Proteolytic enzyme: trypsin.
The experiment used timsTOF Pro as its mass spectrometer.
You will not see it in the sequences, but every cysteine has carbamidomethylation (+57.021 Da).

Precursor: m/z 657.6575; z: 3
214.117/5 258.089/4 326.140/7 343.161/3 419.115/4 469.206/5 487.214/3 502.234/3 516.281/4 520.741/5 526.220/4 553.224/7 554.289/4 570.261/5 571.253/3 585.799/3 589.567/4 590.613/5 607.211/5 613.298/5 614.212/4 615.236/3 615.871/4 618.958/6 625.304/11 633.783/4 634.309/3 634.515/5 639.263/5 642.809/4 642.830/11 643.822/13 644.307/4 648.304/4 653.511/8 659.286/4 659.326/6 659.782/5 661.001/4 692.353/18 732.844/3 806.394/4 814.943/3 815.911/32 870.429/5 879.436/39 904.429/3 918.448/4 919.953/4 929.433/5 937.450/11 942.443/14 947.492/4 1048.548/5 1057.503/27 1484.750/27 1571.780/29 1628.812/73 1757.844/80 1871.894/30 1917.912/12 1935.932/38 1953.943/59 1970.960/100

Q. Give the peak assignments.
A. 1057.503: y9, 585.799: y10²⁺ +L, 642.830: y11²⁺ +N, 692.353: y12²⁺ +V, 1484.750: y13 +T, 1571.780: y14 +S, 1628.812: y15 +G, 1757.844: y16 +E, 879.436: y16²⁺, 1871.894: y17 +N, 214.117: b2 +VN, 343.161: b3 +E, 487.214: b5 +GS, 942.443: y8-H2O, 520.741: y9-NH3²⁺, 634.309: y11-NH3²⁺, 806.394: y15-NH3²⁺, 870.429: y16-H2O²⁺, 326.140: b3-NH3, 469.206: b5-H2O, 904.429: b17-NH3²⁺, 1970.960: parent, 258.089: PC internal

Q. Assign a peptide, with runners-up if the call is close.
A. VNEGSTVNLPCERPPSSK
Confidence in the match: 0.99

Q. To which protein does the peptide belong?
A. Serpin peptidase inhibitor, clade G (C1 inhibitor), member 1 (LOC100135924, A0A8K9XK11, Oncorhynchus mykiss), residues 116 to 133 (other genes whose proteins hold it: 5).